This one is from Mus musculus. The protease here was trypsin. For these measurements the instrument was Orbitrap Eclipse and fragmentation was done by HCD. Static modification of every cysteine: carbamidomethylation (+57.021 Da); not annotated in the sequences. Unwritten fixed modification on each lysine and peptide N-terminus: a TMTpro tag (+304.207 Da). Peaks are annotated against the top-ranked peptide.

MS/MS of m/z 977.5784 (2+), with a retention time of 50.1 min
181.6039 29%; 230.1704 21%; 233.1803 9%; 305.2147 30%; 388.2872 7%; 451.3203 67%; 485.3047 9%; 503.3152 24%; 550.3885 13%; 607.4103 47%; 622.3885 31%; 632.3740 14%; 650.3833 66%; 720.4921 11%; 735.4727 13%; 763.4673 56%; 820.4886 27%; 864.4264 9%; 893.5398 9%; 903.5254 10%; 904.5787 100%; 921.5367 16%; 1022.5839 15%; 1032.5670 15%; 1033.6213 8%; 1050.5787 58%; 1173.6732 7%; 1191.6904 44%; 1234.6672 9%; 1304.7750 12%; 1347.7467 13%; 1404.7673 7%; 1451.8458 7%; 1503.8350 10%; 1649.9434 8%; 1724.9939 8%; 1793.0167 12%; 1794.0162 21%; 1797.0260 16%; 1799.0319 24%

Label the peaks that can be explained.
- y1, 451.3203
- y2, 550.3885
- y3, 607.4103
- y4, 720.4921
- y6, 904.5787
- y7, 1033.6213
- y9, 1191.6904
- y10, 1304.7750
- y11, 1451.8458
- b2, 503.3152
- b3, 650.3833
- b4, 763.4673
- b5, 820.4886
- b6, 921.5367
- b7, 1050.5787
- b9, 1234.6672
- b10, 1347.7467
- b11, 1404.7673
- b12, 1503.8350
- y9-H2O, 1173.6732
- b2-H2O, 485.3047
- b3-H2O, 632.3740
- b6-H2O, 903.5254
- b7-H2O, 1032.5670
- a3, 622.3885
- a4, 735.4727
- a6, 893.5398
- a7, 1022.5839
- tag ion, 305.2147

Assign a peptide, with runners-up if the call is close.
PTFIGTEPSLGVK, confident, 99%